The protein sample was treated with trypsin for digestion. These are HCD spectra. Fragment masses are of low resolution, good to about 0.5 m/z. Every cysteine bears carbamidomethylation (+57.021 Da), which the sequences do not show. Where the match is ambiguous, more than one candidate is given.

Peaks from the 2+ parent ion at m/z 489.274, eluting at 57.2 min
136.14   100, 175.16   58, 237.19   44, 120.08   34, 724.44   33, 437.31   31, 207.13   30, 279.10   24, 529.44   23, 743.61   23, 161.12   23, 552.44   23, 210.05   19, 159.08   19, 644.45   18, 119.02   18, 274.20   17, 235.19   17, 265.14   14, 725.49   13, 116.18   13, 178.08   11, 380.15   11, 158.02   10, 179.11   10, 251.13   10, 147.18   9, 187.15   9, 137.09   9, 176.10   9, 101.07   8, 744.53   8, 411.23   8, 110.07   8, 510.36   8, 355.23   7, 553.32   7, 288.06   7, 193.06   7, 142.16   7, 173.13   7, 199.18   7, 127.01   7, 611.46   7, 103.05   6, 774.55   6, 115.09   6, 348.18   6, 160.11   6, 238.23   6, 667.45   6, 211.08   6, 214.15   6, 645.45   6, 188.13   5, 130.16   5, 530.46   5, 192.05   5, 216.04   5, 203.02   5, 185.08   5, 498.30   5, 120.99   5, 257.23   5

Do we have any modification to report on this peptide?
No, there is none to report.

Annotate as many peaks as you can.
136.14 -> immonium Y, 175.16 -> y1, 207.13 -> a2, 235.19 -> b2, 529.44 -> y4, 530.46 -> y4 isotope, 644.45 -> y5, 645.45 -> y5 isotope, 743.61 -> y6, 744.53 -> y6 isotope

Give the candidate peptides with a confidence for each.
AYVDLQLR, near certain, 98%